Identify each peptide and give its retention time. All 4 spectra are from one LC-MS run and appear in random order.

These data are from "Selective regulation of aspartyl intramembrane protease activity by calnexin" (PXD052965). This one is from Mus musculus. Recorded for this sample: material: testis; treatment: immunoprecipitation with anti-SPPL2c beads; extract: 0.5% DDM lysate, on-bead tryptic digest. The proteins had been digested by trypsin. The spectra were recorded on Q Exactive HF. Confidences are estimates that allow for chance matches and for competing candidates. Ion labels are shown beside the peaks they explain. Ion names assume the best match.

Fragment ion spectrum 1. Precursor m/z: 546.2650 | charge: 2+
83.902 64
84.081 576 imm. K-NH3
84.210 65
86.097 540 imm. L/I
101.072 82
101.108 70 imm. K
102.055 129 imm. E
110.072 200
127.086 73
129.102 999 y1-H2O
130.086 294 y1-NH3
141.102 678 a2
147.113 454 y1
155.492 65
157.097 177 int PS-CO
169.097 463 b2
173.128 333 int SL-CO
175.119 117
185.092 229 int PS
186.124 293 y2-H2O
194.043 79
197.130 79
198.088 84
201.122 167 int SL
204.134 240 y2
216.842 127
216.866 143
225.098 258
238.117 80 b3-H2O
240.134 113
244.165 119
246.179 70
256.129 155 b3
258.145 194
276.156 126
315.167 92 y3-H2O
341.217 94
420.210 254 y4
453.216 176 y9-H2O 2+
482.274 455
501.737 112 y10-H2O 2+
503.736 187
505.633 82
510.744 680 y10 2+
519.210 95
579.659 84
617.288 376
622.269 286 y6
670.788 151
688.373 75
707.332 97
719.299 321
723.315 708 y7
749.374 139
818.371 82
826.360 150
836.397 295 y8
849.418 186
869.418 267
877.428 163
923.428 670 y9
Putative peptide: APSLTSDSEGK [99%]
RT (min): 37.4

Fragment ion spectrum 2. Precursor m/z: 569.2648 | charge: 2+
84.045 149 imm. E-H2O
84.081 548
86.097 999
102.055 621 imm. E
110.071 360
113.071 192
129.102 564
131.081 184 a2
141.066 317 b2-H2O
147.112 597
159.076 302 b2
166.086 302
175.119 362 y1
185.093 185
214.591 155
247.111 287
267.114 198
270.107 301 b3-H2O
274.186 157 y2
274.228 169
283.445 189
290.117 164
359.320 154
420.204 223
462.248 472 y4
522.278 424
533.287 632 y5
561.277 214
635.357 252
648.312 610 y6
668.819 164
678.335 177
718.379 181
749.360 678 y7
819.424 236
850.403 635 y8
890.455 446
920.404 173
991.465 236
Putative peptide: GTETTDAGMVR [99%]
RT (min): 40.6

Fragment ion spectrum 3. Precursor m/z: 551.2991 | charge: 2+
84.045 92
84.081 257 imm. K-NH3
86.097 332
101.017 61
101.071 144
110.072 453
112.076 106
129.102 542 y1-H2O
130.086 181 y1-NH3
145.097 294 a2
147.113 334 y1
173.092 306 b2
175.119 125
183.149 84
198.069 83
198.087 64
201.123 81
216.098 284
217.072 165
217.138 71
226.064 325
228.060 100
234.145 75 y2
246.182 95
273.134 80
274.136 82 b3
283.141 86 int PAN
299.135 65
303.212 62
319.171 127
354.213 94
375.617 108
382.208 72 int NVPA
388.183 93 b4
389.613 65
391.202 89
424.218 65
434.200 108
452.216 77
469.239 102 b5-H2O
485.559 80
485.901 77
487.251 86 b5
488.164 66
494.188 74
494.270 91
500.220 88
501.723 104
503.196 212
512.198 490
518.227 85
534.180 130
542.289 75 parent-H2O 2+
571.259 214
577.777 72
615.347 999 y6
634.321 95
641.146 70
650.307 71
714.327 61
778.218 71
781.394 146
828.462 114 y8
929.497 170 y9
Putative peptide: TATNVPANVSK [99%]
RT (min): 38.6

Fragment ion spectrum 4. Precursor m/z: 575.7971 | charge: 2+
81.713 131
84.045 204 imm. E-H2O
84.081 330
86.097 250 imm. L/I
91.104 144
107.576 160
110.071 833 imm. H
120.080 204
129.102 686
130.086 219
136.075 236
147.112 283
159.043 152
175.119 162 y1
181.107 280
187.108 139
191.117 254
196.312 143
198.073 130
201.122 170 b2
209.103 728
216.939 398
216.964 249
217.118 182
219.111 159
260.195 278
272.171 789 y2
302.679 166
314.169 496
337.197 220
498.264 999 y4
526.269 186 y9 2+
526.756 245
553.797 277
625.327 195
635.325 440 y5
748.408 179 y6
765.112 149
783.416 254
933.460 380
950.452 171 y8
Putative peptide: VTDSLHPEPR [99%]
RT (min): 37.8